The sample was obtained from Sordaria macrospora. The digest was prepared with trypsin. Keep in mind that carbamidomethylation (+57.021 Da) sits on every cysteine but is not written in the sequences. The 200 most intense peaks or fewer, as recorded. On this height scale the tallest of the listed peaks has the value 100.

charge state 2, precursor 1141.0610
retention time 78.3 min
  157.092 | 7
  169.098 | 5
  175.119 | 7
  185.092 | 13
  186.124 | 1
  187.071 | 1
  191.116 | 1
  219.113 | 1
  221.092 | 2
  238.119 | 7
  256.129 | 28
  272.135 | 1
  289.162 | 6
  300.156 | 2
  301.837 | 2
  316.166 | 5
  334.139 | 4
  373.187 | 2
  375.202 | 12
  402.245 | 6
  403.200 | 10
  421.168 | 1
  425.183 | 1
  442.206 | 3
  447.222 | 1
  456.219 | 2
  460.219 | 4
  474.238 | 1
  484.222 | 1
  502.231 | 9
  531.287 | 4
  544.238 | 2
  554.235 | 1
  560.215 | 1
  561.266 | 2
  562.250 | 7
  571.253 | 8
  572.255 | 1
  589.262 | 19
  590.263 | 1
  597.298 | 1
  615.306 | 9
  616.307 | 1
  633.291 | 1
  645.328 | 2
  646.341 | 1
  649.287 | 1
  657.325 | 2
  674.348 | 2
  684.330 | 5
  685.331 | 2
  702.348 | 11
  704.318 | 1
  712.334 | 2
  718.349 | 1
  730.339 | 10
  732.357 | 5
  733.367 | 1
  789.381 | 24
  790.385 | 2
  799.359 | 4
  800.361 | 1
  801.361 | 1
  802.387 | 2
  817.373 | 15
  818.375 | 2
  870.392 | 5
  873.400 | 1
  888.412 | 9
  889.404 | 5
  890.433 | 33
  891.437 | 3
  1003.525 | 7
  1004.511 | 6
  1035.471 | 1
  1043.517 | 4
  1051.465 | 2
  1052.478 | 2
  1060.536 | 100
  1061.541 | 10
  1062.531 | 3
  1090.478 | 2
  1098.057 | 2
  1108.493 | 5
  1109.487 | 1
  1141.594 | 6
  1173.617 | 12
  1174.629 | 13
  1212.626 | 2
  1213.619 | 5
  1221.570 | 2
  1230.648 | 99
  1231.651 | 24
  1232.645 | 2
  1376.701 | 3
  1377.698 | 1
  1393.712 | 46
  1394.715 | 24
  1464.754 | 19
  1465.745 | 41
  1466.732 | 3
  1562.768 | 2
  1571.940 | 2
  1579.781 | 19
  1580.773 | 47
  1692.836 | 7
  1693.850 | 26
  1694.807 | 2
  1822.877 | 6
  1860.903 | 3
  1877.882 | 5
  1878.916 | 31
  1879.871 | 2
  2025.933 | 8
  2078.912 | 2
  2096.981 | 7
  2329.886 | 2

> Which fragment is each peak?
y1 +R 175.119; y2 +N 289.162; y3 +L 402.245; y4 +E 531.287; y5 +N 645.328; y6 +S 732.357; y7 +G 789.381; y8 +T 890.433; y9 +L 1003.525; y10 +G 1060.536; y11 +I 1173.617; y12 +G 1230.648; y13 +Y 1393.712; y14 +A 1464.754; y15 +D 1579.781; y16 +L 1692.836; y18 +GE 1878.916; b2 +SP 185.092; b3 +A 256.129; b4 +F 403.200; b5 +G 460.219; b6 +E 589.262; b7 +L 702.348; b8 +D 817.373; b9 +A 888.412; b10 +Y 1051.465; b11 +G 1108.493; b12 +I 1221.570; b19 1879.871; y2-NH3 272.135; y8-NH3 873.400; y10-NH3 1043.517; y12-H2O 1212.626; y12-NH3 1213.619; y13-NH3 1376.701; y15-NH3 1562.768; y18-H2O 1860.903; b3-H2O 238.119; b5-H2O 442.206; b6-H2O 571.253; b7-H2O 684.330; b8-H2O 799.359; b9-H2O 870.392; b11-H2O 1090.478; a4 375.202; a6 561.266; a7 674.348; internal PA 169.098; internal GE 187.071; internal AF-CO 191.116; internal AF 219.113; internal YG 221.092; internal GEL 300.156; internal PAF 316.166; internal FGE 334.139; internal PAFG 373.187; internal FGEL 447.222; internal PAFGE 502.231; b6-H2O isotope 572.255; b6 isotope 590.263; b7-H2O isotope 685.331; y6 isotope 733.367; y7 isotope 790.385; b8-H2O isotope 800.361; b8 isotope 818.375; y8 isotope 891.437; y10 isotope 1061.541; b11 isotope 1109.487; y11 isotope 1174.629; y12 isotope 1231.651; y12 2nd isotope 1232.645; y13-NH3 isotope 1377.698; y13 isotope 1394.715

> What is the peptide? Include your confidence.
1. SPAFGELDAYGIGLTGSNELNR 99%

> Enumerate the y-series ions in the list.
y1, y2, y3, y4, y5, y6, y7, y8, y9, y10, y11, y12, y13, y14, y15, y16 and y18.

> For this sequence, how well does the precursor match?
Computed m/z 1141.0584, giving +2.3 ppm error.